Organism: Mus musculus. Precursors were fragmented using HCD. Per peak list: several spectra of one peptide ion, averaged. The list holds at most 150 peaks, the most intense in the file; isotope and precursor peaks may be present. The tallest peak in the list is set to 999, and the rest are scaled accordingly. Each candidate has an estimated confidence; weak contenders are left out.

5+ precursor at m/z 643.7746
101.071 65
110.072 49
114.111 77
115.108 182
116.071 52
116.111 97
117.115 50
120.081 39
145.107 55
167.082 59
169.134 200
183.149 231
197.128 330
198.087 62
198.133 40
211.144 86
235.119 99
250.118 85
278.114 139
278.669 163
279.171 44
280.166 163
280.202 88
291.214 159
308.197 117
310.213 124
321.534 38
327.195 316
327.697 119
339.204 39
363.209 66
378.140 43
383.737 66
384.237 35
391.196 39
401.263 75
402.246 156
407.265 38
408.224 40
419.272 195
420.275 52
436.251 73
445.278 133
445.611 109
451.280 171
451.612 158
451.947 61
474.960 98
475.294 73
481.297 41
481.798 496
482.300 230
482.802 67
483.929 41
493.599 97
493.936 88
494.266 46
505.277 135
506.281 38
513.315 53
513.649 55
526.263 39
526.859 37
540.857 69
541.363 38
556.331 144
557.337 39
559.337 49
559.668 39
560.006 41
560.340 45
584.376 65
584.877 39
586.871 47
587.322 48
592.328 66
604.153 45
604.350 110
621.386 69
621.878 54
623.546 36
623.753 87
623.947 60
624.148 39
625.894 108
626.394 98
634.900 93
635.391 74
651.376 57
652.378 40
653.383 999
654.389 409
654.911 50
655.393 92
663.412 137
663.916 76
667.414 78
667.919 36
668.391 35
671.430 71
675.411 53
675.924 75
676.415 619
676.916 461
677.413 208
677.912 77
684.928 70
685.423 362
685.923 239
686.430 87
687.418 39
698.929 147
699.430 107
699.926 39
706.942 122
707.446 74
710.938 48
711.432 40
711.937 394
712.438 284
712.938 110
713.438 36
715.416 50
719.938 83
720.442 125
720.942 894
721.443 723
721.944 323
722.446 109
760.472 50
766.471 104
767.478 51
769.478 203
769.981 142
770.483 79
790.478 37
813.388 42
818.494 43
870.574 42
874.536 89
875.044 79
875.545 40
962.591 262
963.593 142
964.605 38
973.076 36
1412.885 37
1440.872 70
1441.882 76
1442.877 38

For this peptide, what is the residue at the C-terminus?
It is lysine (K).

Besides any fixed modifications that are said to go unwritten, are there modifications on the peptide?
Yes, an iTRAQ 4-plex tag on the N-terminus, an iTRAQ 4-plex tag on K2, phosphorylation on S16 and an iTRAQ 4-plex tag on K25.

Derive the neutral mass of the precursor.
3213.837 Da [(m/z − 1.00728) × 5].

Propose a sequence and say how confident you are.
[iTRAQ4plex]-SK[iTRAQ4plex]RPIPISTTAPPIQS[Phospho]PLPVIPHQK[iTRAQ4plex]
Probability correct: 99%

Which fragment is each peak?
imm(Q): 101.071
imm(H): 110.072
reporter ion: 114.111
reporter ion: 115.108
reporter ion: 116.111
reporter ion: 117.115
intact tag: 145.107
internal PV-CO: 169.134
internal PI-CO: 183.149
internal PV: 197.128
internal PV M+1: 198.133
internal PI: 211.144
internal PH: 235.119
y3++: 278.669
y3++ M+1: 279.171
y1: 291.214
internal PIP: 308.197
internal LPV: 310.213
y7+++: 321.534
y4++: 327.195
y4++ M+1: 327.697
internal PIQ: 339.204
internal S[Phospho]PL: 378.140
y5++: 383.737
y5++ M+1: 384.237
y2-H2O: 401.263
y2-NH3: 402.246
internal PLPV: 407.265
y2: 419.272
y2 M+1: 420.275
internal PPIQ: 436.251
y7++: 481.798
y7++ M+1: 482.300
y7++ M+2: 482.802
b12+++: 513.315
b12+++ M+1: 513.649
b7++: 540.857
b7++ M+1: 541.363
y3: 556.331
y3 M+1: 557.337
b8++: 584.376
b8++ M+1: 584.877
y9++: 586.871
y14+++: 592.328
b9-H2O++: 625.894
b9-H2O++ M+1: 626.394
b9++: 634.900
b9++ M+1: 635.391
y4: 653.383
y4 M+1: 654.389
y4 M+2: 655.393
b10-H2O++: 676.415
b10-H2O++ M+1: 676.916
b10-H2O++ M+2: 677.413
b10-H2O++ M+3: 677.912
b10++: 685.423
b10++ M+1: 685.923
b10++ M+2: 686.430
b11-H2O++: 711.937
b11-H2O++ M+1: 712.438
b11-H2O++ M+2: 712.938
b11-H2O++ M+3: 713.438
b11++: 720.942
b11++ M+1: 721.443
b11++ M+2: 721.944
b11++ M+3: 722.446
y5: 766.471
y5 M+1: 767.478
y13-H3PO4++: 790.478
b5: 870.574
b14++: 874.536
b14++ M+1: 875.044
b14++ M+2: 875.545
y7: 962.591
y7 M+1: 963.593
y7 M+2: 964.605
b16-H3PO4++: 973.076
a11: 1412.885
b11: 1440.872
b11 M+1: 1441.882
b11 M+2: 1442.877

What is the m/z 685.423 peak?
Assignment for m/z 685.423: b10++, i.e. the first 10 residues (SKRPIPISTT), charge 2+.

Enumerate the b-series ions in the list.
b5, b7, b8, b9, b10, b11, b12 and b14.

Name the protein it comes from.
LIM domain-binding protein 3 (Ldb3, Q9JKS4), residues 83 to 107.

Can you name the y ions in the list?
y1, y2, y3, y4, y5, y7, y9 and y14.